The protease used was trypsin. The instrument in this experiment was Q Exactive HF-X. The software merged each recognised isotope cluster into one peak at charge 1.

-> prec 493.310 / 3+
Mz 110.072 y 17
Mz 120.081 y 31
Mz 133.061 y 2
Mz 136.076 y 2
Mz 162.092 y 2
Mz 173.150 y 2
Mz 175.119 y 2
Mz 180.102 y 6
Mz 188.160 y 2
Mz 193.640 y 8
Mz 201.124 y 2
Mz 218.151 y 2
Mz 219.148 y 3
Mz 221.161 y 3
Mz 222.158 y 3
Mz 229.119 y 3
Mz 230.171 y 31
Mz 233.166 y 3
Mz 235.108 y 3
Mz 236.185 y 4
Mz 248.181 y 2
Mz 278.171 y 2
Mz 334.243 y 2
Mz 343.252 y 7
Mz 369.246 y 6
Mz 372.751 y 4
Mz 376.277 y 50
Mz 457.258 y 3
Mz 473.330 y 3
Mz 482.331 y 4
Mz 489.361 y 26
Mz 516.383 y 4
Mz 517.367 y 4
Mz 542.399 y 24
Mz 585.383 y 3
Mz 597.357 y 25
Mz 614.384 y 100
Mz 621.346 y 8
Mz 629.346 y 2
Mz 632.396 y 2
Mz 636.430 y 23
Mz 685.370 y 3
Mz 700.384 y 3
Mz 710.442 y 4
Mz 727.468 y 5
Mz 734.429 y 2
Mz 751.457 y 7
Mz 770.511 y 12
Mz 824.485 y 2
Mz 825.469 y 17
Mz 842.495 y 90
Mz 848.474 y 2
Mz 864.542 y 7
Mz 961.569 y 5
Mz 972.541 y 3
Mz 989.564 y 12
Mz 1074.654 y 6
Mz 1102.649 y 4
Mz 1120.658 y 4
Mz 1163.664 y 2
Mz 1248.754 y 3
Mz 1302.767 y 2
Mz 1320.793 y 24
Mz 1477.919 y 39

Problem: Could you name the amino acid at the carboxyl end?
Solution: Lysine, i.e. K.

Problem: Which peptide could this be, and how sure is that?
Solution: [TMT6plex]-RLDLDFLK[TMT6plex], almost certain

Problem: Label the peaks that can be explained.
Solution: [(376.277, "y1 +K[TMT6plex]"), (489.361, "y2 +L"), (636.430, "y3 +F"), (751.457, "y4 +D"), (864.542, "y5 +L"), (193.640, "b1++ +[TMT6plex]-R"), (614.384, "b3 +LD"), (727.468, "b4 +L"), (842.495, "b5 +D"), (989.564, "b6 +F"), (1102.649, "b7 +L"), (734.429, "y4-NH3"), (482.331, "b2-NH3"), (597.357, "b3-NH3"), (710.442, "b4-NH3"), (824.485, "b5-H2O"), (825.469, "b5-NH3"), (972.541, "b6-NH3"), (961.569, "a6"), (1074.654, "a7"), (1477.919, "precursor"), (201.124, "int. LD-CO"), (229.119, "int. LD"), (120.081, "imm. F"), (230.171, "intact tag")]